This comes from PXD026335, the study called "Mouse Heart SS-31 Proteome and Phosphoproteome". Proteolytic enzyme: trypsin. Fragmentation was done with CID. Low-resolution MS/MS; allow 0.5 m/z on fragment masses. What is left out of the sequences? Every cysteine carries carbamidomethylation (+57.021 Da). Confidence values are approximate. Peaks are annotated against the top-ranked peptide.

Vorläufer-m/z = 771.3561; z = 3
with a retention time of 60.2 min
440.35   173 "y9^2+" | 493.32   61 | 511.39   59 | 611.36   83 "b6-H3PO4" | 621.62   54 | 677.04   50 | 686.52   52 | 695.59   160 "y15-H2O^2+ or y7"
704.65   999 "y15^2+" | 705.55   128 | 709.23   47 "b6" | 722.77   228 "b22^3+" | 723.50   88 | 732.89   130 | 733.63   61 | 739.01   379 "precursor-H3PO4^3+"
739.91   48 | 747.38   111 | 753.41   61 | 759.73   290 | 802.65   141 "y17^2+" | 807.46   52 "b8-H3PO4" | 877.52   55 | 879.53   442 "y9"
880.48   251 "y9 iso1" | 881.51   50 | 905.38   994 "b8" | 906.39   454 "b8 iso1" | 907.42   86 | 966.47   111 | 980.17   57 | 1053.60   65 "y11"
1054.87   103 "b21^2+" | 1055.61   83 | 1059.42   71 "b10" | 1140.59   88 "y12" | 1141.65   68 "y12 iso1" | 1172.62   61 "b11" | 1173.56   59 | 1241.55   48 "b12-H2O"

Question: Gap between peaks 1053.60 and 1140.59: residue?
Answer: They sit 86.99 apart, and that matches serine (S) (residue mass 87.03).

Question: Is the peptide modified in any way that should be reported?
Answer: Yes - cyclisation to pyroglutamate on the N-terminus and phosphorylation on S6.

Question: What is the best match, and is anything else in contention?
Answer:
1. (-17.03)-QGGRCS(+79.97)PVPGLSSSPSGSPLHGK | near certain

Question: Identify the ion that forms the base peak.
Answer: You are looking at y15^2+ at m/z 704.65, which corresponds to the last 15 residues (PGLSSSPSGSPLHGK), charge 2+.